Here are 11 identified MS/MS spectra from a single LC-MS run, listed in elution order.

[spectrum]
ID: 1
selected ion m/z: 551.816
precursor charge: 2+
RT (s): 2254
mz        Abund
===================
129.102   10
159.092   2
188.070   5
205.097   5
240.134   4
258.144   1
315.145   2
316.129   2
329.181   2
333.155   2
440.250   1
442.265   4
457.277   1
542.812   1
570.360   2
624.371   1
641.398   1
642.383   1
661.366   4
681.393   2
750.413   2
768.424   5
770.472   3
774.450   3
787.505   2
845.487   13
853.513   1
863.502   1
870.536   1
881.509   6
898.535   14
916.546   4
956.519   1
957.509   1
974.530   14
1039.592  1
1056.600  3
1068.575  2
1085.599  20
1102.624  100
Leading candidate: KEAIKSLQW
Assignment confidence: 99%
Other candidates: none found
Ions assigned:
W immonium	159.092
y1+	205.097
b2-H2O+	240.134
b2+	258.144
y2-H2O+	315.145
y2-NH3+	316.129
b3+	329.181
y2+	333.155
b4+	442.265
internal KSLQ	457.277
precursor-H2O++	542.812
b5+	570.360
y5+	661.366
b7+	770.472
y6+	774.450
y7+	845.487
a8+	870.536
b8-NH3+	881.509
b8+	898.535
y8-H2O+	956.519
y8-NH3+	957.509
y8+	974.530
precursor+	1102.624

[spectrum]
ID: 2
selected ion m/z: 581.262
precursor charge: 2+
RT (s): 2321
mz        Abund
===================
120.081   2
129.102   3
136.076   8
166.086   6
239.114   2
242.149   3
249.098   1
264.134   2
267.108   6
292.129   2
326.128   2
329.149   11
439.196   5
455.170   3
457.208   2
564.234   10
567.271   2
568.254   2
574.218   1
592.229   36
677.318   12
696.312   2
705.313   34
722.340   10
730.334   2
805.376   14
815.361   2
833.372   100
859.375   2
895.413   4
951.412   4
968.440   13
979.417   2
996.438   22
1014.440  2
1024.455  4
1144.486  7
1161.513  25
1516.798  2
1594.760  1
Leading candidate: HEMGHIQYF
Assignment confidence: 99%
Other candidates: none found
Ions assigned:
F immonium	120.081
Y immonium	136.076
y1+	166.086
a2+	239.114
internal IQ	242.149
b2-H2O+	249.098
internal QY-CO	264.134
b2+	267.108
internal QY	292.129
internal MGH	326.128
y2+	329.149
y3-H2O+	439.196
b4+	455.170
y3+	457.208
a5+	564.234
b5-H2O+	574.218
b5+	592.229
a6+	677.318
b6+	705.313
a7+	805.376
b7-H2O+	815.361
b7+	833.372
y7+	895.413
a8+	968.440
b8-NH3+	979.417
b8+	996.438
y8+	1024.455
precursor+	1161.513

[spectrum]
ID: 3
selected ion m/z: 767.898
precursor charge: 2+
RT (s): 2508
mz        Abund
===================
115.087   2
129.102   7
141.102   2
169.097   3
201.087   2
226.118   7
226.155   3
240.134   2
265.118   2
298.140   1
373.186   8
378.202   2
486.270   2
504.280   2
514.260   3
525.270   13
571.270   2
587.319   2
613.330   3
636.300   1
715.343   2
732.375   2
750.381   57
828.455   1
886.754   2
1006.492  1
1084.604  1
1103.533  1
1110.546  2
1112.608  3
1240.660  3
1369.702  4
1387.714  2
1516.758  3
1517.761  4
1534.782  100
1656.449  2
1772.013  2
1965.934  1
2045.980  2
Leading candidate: RELDVSKNGIQEF
Assignment confidence: 90%
Other candidates: none found
Ions assigned:
b4+	514.260
b5+	613.330
b7+	828.455
a10+	1084.604
b10+	1112.608
b11+	1240.660
b12+	1369.702
precursor+	1534.782

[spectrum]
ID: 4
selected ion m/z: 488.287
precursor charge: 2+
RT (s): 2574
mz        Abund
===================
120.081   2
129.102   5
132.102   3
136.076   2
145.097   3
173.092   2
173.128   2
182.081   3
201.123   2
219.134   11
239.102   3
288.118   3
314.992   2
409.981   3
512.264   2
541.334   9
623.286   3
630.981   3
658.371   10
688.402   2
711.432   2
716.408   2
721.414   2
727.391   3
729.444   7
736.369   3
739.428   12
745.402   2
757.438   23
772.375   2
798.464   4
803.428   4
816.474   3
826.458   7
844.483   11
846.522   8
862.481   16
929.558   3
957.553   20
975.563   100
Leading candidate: EMRLKVSL
Assignment confidence: 99%
Other candidates: none found
Ions assigned:
y1+	132.102
y2-H2O+	201.123
y2+	219.134
b4-H2O+	512.264
b5+	658.371
a6+	729.444
b6-H2O+	739.428
b6+	757.438
b7-H2O+	826.458
y7+	846.522
precursor+	975.563

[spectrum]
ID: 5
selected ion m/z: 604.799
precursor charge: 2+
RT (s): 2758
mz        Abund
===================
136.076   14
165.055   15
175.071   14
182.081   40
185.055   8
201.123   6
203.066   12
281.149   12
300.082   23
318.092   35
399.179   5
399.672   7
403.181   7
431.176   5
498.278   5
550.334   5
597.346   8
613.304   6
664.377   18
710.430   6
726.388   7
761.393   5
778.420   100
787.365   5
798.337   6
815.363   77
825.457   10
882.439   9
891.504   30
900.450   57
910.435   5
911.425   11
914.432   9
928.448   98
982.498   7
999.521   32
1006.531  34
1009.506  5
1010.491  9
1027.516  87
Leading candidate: DSDINNRLVY
Assignment confidence: 99%
Other candidates: none found
Ions assigned:
Y immonium	136.076
a2+	175.071
y1+	182.081
b2-H2O+	185.055
b2+	203.066
y2+	281.149
b3-H2O+	300.082
b3+	318.092
b7-H2O++	399.179
b7-NH3++	399.672
a4+	403.181
b4+	431.176
internal INNR	498.278
y4+	550.334
y5+	664.377
y6-NH3+	761.393
y6+	778.420
a7+	787.365
b7-NH3+	798.337
b7+	815.363
y7+	891.504
a8+	900.450
b8-H2O+	910.435
b8-NH3+	911.425
b8+	928.448
a9+	999.521
y8+	1006.531
b9-H2O+	1009.506
b9-NH3+	1010.491
b9+	1027.516

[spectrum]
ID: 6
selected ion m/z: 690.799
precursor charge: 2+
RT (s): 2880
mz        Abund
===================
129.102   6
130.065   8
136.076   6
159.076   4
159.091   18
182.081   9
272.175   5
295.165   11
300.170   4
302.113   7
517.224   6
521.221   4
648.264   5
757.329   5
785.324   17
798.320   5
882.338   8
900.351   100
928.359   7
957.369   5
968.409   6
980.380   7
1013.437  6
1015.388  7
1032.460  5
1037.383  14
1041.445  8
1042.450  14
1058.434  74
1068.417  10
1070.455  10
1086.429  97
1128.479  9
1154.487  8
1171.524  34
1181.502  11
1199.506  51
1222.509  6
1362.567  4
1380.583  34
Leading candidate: ASDKDMHDWLY
Assignment confidence: 99%
Other candidates: none found
Ions assigned:
Y immonium	136.076
b2+	159.076
W immonium	159.091
y1+	182.081
internal WL-CO	272.175
y2+	295.165
internal WL	300.170
internal DW	302.113
b5+	517.224
b6+	648.264
a7+	757.329
b7+	785.324
b8-H2O+	882.338
b8+	900.351
a9+	1058.434
b9-H2O+	1068.417
b9+	1086.429
a10+	1171.524
b10-H2O+	1181.502
b10+	1199.506
y9+	1222.509
precursor+	1380.583

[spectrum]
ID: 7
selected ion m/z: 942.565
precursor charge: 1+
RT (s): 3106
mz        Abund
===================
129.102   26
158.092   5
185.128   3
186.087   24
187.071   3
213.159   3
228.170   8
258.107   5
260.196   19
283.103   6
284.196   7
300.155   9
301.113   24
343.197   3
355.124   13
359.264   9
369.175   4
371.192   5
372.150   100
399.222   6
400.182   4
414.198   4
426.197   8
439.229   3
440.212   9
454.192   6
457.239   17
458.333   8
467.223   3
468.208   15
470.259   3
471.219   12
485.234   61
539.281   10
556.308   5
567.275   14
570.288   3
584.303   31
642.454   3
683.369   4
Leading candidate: NADAIVVKL
Assignment confidence: 99%
Other candidates: none found
Ions assigned:
a2+	158.092
internal AI	185.128
b2+	186.087
internal AD	187.071
internal IV	213.159
internal VK	228.170
internal ADA	258.107
y2+	260.196
internal AIV	284.196
internal DAI	300.155
b3+	301.113
b4-NH3+	355.124
y3+	359.264
internal ADAI	371.192
b4+	372.150
internal DAIV	399.222
a5+	457.239
y4+	458.333
b5-H2O+	467.223
b5-NH3+	468.208
b5+	485.234
a6+	556.308
b6-NH3+	567.275
b6+	584.303
y6+	642.454
b7+	683.369

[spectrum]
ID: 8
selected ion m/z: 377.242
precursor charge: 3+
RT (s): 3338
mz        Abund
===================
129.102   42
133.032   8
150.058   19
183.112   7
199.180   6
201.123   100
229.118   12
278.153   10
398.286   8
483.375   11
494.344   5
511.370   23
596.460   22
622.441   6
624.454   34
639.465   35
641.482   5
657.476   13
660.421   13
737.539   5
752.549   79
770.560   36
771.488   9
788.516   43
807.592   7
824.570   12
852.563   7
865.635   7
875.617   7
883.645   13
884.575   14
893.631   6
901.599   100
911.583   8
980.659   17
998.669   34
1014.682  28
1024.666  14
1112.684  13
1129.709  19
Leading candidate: DLLKRILKM
Assignment confidence: 99%
Other candidates: none found
Ions assigned:
y1+	150.058
a2+	201.123
b2+	229.118
y2+	278.153
internal LKR	398.286
internal LLKR	511.370
y5+	660.421
y6-NH3+	771.488
y6+	788.516
a7+	824.570
b7+	852.563
y7-NH3+	884.575
y7+	901.599
b8+	980.659
y8+	1014.682
precursor+	1129.709

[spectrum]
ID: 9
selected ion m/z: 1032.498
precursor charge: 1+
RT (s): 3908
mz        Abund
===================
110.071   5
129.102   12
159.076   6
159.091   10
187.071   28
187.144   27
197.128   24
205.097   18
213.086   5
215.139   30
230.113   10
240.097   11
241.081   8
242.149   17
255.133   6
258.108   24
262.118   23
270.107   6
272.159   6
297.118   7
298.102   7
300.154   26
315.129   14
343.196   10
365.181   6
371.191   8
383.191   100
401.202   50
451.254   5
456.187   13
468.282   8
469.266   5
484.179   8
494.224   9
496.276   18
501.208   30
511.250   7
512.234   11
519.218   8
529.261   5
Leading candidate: GEITIQEGW
Assignment confidence: 99%
Other candidates: none found
Ions assigned:
a2+	159.076
W immonium	159.091
b2+	187.071
internal IT-CO	187.144
internal IT-H2O	197.128
y1+	205.097
internal IT	215.139
internal QE-CO	230.113
internal QE-H2O	240.097
internal IQ	242.149
internal QE	258.108
y2+	262.118
a3+	272.159
internal QEG-H2O	297.118
b3+	300.154
internal QEG	315.129
internal TIQ	343.196
internal IQE	371.191
b4-H2O+	383.191
b4+	401.202
b5-H2O+	496.276
y4-H2O+	501.208
y4+	519.218

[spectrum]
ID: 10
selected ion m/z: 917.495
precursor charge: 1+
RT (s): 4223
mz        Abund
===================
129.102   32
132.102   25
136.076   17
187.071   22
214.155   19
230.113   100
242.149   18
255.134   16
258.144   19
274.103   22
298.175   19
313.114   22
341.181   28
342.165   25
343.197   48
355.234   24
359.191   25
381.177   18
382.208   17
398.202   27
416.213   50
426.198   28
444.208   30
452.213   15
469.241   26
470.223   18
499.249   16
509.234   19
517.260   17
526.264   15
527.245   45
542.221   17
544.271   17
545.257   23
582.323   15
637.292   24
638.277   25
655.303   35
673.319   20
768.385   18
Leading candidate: GESGLTQLL
Assignment confidence: 99%
Other candidates: none found
Ions assigned:
y1+	132.102
b2+	187.071
internal SGL	258.144
b3+	274.103
b4-H2O+	313.114
internal LTQ	343.197
y3-H2O+	355.234
internal SGLT	359.191
a5+	416.213
b5-H2O+	426.198
b5+	444.208
a6+	517.260
b6-H2O+	527.245
b6+	545.257
b7-H2O+	655.303
b7+	673.319
b8-H2O+	768.385

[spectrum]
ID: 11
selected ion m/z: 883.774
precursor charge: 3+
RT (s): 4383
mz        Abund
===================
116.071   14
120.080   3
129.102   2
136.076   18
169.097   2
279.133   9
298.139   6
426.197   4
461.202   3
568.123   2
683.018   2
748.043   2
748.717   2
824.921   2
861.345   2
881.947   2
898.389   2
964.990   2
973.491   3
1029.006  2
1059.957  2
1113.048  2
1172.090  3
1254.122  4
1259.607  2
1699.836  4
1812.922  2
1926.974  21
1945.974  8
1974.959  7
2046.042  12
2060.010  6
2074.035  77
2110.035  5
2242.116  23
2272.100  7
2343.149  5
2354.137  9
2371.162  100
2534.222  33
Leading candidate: VPDNPPYDKGAFRIEINFPAEYP
Assignment confidence: 90%
Other candidates: none found
Ions assigned:
y1+	116.071
F immonium	120.080
Y immonium	136.076
internal PA	169.097
y2+	279.133
internal PAE	298.139
b4+	426.197
y4-H2O+	461.202
b8+	898.389
b18-NH3++	1029.006
b20-NH3++	1113.048
b15+	1699.836
b16+	1812.922
b17+	1926.974
a18+	2046.042
b18+	2074.035
y18-NH3+	2110.035
b20+	2242.116
b21-NH3+	2354.137
b21+	2371.162
b22+	2534.222

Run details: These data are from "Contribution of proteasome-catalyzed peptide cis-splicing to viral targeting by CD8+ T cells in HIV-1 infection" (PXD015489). This one is from Homo sapiens. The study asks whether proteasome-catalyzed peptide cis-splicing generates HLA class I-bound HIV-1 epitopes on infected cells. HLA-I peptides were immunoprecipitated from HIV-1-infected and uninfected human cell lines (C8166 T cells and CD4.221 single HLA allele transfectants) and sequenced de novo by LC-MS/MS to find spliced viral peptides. Experimental condition: strain: C8166; material: T cell line cells; treatment: uninfected; extract: HLA class I-bound peptides (W6/32 immunoprecipitation). The workflow contained no protease digestion step. Mass spectrometer: Orbitrap Fusion Lumos.